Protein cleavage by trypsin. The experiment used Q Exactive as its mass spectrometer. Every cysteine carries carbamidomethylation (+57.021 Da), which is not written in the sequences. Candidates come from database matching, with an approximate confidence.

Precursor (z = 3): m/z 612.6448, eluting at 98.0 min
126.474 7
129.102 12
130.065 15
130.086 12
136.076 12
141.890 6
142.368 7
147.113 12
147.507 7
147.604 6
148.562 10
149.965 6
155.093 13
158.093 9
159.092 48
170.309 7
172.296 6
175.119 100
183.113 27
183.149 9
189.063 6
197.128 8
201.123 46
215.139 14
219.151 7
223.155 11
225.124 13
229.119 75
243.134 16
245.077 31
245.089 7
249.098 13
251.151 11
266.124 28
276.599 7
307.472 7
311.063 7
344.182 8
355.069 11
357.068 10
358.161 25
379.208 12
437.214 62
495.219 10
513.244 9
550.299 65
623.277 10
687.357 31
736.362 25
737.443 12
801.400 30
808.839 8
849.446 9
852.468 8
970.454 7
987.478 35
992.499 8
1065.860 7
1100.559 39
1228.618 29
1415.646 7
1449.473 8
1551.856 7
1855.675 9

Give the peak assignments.
* 175.12 = y1
* 437.21 = y3
* 550.30 = y4
* 687.36 = y5
* 344.18 = y5(2+)
* 801.40 = y6
* 987.48 = y7
* 1100.56 = y8
* 1228.62 = y9
* 229.12 = b2
* 358.16 = b3
* 736.36 = b6
* 849.45 = b7
* 158.09 = y1-NH3
* 970.45 = y7-NH3
* 201.12 = a2
* 215.14 = internal-EL-CO
* 223.16 = internal-LH-CO
* 225.12 = internal-EL-H2O
* 243.13 = internal-EL
* 245.08 = internal-DE
* 251.15 = internal-LH
* 266.12 = internal-HQ
* 379.21 = internal-LHQ
* 495.22 = internal-DELH
* 513.24 = internal-HLFD
* 159.09 = Imm-W

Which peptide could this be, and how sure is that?
LDELHQLWNHLFDR (confidence 0.99)

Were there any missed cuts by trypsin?
Missed cleavages: none.

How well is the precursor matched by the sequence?
Theory gives m/z 612.6444; the error is then +0.6 ppm.